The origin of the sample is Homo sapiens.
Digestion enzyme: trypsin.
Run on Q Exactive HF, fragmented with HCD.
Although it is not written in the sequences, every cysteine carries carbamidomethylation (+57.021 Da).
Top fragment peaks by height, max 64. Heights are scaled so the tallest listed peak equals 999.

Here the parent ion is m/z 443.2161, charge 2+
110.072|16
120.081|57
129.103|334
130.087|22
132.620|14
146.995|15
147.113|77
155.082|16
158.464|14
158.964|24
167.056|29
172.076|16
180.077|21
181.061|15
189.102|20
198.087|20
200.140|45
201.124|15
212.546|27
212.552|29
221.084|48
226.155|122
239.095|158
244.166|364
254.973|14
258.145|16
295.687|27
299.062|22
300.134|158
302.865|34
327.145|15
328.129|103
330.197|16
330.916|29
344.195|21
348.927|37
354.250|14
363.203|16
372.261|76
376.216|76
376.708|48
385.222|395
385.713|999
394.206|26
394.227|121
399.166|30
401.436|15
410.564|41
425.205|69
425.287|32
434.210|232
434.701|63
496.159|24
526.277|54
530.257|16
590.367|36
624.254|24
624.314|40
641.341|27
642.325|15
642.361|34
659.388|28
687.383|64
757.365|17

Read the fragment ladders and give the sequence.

The precursor ion at m/z 443.2161 carries charge 2+, so its neutral mass is 884.418 Da.

y ions in order from the C-terminus, measured from water plus a proton (19.018):
y1 147.113: +128.095 = K
y2 244.166: +97.053 = P
y3 372.261: +128.095 = K
y5 590.367: +218.106 = a gap that fits A + F (order open)
y6 757.365: +166.998 = S(+79.97)
MH+ - last y ion: 128.06 = Q

That gives QS(+79.97)[218.106]KPK; these steps do not settle the rest.

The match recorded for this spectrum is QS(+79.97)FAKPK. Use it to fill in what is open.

Gap 218.106 -> FA (218.106)
Calculated mass 884.416 Da; observed 884.418 Da.

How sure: 0.99
Peak assignments: immonium F (120.081), y(1)-H2O (129.103), y(1)-NH3 (130.087), y(1) (147.113), b(2)-H3PO4 (198.087), y(2)-H2O (226.155), y(2) (244.166), y(5)++ (295.687), y(6)-H3PO4++ (330.197), y(3)-H2O (354.250), y(3) (372.261), precursor-H3PO4++ (394.227), y(4)-H2O (425.287), precursor-H2O++ (434.210), precursor-NH3++ (434.701), b(4)-H2O (496.159), y(5) (590.367), b(5)-H2O (624.254), b(6)-H3PO4 (641.341), y(6)-H3PO4 (659.388), y(6) (757.365)